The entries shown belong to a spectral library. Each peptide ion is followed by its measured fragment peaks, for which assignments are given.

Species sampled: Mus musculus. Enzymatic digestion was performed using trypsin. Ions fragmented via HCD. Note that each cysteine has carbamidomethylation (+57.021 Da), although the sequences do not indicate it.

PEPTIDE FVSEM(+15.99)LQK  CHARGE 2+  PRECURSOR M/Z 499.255
70.066 (0.09)
72.081 (0.19) (V immonium)
84.045 (0.04) (E-H2O immonium)
84.081 (0.13) (K-NH3 immonium)
86.097 (0.33) (L/I immonium)
87.055 (0.06)
101.071 (0.05) (Q immonium)
102.055 (0.04) (E immonium)
110.071 (0.46)
120.081 (1.00) (F immonium)
129.102 (0.21) (y1-H2O)
130.086 (0.11) (y1-NH3)
136.076 (0.09)
138.066 (0.04)
147.113 (0.19) (y1)
175.119 (0.16)
178.133 (0.05)
187.108 (0.04) (VS internal)
201.123 (0.04)
218.149 (0.06)
219.149 (0.84) (a2)
223.155 (0.38)
244.165 (0.07)
247.143 (0.10) (b2)
251.150 (0.30)
258.145 (0.03) (y2-NH3)
275.170 (0.07) (y2)
288.202 (0.04)
364.117 (0.09) (SEM(+15.99) internal)
388.254 (0.04) (y3)
401.284 (0.06)
436.290 (0.04)
490.277 (0.03)
535.287 (0.05) (y4)
647.335 (0.04)
660.363 (0.04)
687.367 (0.15) (y6-CH4SO)
747.398 (0.25)
751.363 (0.26) (y6)
860.481 (0.10)
Confidence in the match: 99%

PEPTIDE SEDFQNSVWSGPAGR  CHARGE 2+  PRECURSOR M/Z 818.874
120.081 (0.21) (F immonium)
129.102 (0.16)
136.075 (0.13)
147.113 (0.08)
175.119 (0.21) (y1)
189.087 (0.14) (a2)
216.208 (0.10)
217.081 (0.21) (b2)
232.140 (0.15) (y2)
235.107 (0.12) (DF-CO internal)
263.101 (0.08) (DF internal)
332.108 (0.56) (b3)
400.230 (0.16) (y4)
404.252 (0.08)
451.181 (0.14) (a4)
457.251 (0.45) (y5)
479.177 (0.11) (b4)
527.293 (0.13)
544.283 (0.64) (y6)
546.295 (0.09)
640.378 (0.28)
647.422 (0.51)
696.355 (0.10)
730.362 (1.00) (y7)
741.430 (0.16)
829.430 (0.30) (y8)
870.467 (0.22)
871.483 (0.12)
912.431 (0.11)
916.463 (0.40) (y9)
998.524 (0.21)
1013.479 (0.20) (y10-NH3)
1030.506 (0.55) (y10)
1114.522 (0.21)
1141.542 (0.11) (y11-NH3)
1158.564 (0.21) (y11)
1226.640 (0.23)
1227.635 (0.28)
1342.643 (0.10)
1343.632 (0.11)
Confidence in the match: 99%

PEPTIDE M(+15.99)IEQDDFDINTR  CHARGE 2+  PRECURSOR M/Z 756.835
110.072 (0.16)
120.081 (0.10) (F immonium)
129.102 (0.17)
136.076 (0.10)
147.113 (0.14)
169.134 (0.47)
175.119 (0.19) (y1)
187.145 (0.18)
197.129 (0.18) (b2-CH4SO)
199.181 (0.30)
227.176 (0.20)
233.132 (1.00) (a2)
242.114 (0.10)
244.166 (0.22)
261.127 (0.35) (b2)
266.125 (0.12)
272.172 (0.11)
326.172 (0.11) (b3-CH4SO)
376.174 (0.12)
390.163 (0.23)
390.222 (0.10)
503.295 (0.24) (y4)
564.257 (0.12)
618.322 (0.12) (y5)
650.338 (0.38)
679.281 (0.10)
765.390 (0.20) (y6)
808.324 (0.20)
880.419 (0.20) (y7)
955.391 (0.28)
995.446 (0.30) (y8)
1026.431 (0.27)
1097.483 (0.12)
1106.480 (0.14) (y9-NH3)
1123.507 (0.24) (y9)
1184.505 (0.15)
1252.545 (0.39) (y10)
1285.555 (0.18)
1286.531 (0.09)
1299.668 (0.12)
Confidence in the match: 99%